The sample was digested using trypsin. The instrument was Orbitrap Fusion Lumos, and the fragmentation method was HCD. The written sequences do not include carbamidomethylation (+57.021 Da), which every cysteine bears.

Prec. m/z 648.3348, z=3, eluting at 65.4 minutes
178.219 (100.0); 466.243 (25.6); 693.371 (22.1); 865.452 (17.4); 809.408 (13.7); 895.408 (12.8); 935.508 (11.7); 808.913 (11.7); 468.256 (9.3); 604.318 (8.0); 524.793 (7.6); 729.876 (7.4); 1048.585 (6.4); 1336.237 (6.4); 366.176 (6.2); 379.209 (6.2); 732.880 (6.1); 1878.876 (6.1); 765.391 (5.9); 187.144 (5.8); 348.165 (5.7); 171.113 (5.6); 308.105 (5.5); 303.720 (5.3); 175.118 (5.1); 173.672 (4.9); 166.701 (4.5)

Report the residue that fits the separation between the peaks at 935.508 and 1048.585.
The gap is 113.077, which matches leucine or isoleucine (L/I), residue mass 113.084.

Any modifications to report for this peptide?
Modified: yes (a diglycine remnant of ubiquitin on K11).

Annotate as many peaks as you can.
175.118 = y1, 348.165 = b3-H2O, 366.176 = b3, 379.209 = y3, 466.243 = y4, 468.256 = y7 2+, 524.793 = y8 2+, 693.371 = y6, 732.880 = y13 2+, 895.408 = b9, 935.508 = y7, 1048.585 = y8

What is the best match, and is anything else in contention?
{"EVHLGACGALK[+114.0429]NISFGR": "99%"}

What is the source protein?
Catenin delta-1 (CTNND1, O60716), residues 423 to 439.

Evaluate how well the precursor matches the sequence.
theoretical_mz=648.3354; error=-0.9 ppm.

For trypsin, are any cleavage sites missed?
The peptide contains none.

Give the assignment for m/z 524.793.
m/z 524.793 is labelled y8 2+, which refers to the last 8 residues (LKNISFGR), charge 2+.